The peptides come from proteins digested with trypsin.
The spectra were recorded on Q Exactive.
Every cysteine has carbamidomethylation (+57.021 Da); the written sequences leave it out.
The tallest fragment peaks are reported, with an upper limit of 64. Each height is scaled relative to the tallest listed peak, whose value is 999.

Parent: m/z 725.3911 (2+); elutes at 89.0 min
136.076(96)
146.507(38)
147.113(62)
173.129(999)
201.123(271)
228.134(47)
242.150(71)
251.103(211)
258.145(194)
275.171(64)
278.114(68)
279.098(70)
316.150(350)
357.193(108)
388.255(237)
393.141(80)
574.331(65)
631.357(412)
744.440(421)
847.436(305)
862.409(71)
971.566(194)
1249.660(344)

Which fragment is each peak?
m/z 147.113: y1
m/z 275.171: y2
m/z 388.255: y3
m/z 574.331: y4
m/z 631.357: y5
m/z 744.440: y6
m/z 971.566: y8
m/z 1249.660: y10
m/z 201.123: b2
m/z 316.150: b3
m/z 258.145: y2-NH3
m/z 173.129: a2
m/z 228.134: internal NI
m/z 242.150: internal LQ
m/z 251.103: internal DY-CO
m/z 278.114: internal YN
m/z 279.098: internal DY
m/z 357.193: internal LGW
m/z 393.141: internal DYN
m/z 136.076: immonium Y

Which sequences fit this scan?
* TVDYNILGWLQK, very strong

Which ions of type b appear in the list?
b2 and b3.

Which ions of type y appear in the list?
y1, y2, y3, y4, y5, y6, y8 and y10.

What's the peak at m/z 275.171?
m/z 275.171 is due to y2, that is, the last 2 residues (QK), charge 1+.